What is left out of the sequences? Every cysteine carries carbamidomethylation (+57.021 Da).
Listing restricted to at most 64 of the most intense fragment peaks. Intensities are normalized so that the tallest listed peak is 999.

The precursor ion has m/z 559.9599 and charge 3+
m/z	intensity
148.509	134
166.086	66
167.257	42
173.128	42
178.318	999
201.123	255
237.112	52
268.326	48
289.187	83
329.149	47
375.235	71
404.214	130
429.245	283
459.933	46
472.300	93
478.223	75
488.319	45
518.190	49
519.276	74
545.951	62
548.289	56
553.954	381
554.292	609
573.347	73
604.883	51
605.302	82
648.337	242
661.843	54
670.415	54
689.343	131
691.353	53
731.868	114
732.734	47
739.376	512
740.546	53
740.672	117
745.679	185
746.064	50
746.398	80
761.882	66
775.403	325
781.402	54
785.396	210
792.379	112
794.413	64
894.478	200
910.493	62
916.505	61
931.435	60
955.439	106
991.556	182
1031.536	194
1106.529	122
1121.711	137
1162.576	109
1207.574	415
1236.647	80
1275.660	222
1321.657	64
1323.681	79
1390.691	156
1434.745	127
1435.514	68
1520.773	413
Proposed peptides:
* TVADLMHYGTTLLSR, near certain
Modified residues: none
Mass error: +1.4 ppm
Matched intensity: 50%
Bond coverage: 11 of 14
Order not fixed by the main ion series: T1-V2, G9-T10, L13-S14
Identified fragments: 375.235 is y3, 488.319 is y4, 910.493 is y8, 739.376 is y13²⁺, 472.300 is z4, 573.347 is z5, 894.478 is z8, 1031.536 is z9, 1162.576 is z10, 1275.660 is z11, 1390.691 is z12, 201.123 is b2, 931.435 is b8, 289.187 is c3, 404.214 is c4, 648.337 is c6, 785.396 is c7, 1106.529 is c10, 1207.574 is c11, 1520.773 is c14, 173.128 is a2, 553.954 is parent-H2O³⁺, 554.292 is parent-H2O³⁺ 13C

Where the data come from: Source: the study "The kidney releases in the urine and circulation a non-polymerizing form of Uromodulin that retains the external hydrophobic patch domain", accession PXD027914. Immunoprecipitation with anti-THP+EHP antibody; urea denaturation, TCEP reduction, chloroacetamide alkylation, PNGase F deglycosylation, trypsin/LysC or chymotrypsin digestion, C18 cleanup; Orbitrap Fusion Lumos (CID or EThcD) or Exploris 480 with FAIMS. Conditions of this sample: organism: Homo sapiens; method: Orbitrap Fusion Lumos, trypsin digest, EThcD. Peptides were generated by digestion with trypsin. Precursor fragmentation: EThcD.